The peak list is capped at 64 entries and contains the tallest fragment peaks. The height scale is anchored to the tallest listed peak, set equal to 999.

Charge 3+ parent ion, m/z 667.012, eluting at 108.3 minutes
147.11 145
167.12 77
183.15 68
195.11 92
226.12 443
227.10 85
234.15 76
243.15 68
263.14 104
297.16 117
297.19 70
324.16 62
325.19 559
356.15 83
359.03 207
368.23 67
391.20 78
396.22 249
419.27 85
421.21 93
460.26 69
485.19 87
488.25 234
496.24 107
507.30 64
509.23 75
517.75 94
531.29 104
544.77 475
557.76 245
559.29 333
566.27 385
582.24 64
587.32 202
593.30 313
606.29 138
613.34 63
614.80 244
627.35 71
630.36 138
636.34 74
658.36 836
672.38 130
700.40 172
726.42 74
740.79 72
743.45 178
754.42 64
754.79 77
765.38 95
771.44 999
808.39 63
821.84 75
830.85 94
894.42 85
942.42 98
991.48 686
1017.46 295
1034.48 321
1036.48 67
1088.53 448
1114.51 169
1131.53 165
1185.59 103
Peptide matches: no confident match
Observed mass: 1998.014 Da

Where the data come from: Protein cleavage by trypsin. Peptides were fragmented with HCD and the spectra were recorded on Q Exactive HF.